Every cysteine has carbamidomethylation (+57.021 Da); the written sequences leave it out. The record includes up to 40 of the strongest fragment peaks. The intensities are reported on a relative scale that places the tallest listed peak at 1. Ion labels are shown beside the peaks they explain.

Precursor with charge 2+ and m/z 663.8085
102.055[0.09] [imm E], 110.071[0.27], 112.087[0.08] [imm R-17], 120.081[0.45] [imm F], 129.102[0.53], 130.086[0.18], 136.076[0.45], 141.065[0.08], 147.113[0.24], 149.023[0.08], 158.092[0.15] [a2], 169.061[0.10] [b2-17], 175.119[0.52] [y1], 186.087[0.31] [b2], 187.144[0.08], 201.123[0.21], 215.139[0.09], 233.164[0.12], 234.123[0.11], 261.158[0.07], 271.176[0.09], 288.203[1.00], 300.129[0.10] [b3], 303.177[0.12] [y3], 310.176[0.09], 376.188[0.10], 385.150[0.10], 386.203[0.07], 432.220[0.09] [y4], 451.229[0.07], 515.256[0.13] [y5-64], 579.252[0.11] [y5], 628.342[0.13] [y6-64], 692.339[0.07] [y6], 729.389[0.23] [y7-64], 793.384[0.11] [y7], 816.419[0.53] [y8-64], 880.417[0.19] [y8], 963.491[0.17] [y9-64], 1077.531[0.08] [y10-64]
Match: ANNFSTLM[Oxidation]EAGR
Estimated confidence: 0.99
Modifications: oxidation on M8
Elemental formula: C54H87N17O20S
Mass error: -0.7 ppm
Intensity explained: 48%
Cleavages seen: 9 of 11
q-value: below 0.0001
Neutral mass: 1325.602 Da
Residues whose order the peaks leave open: A1-N2, A10-G11

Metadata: The sample analysed here came from Schistosoma mansoni. Protease for the digest: trypsin.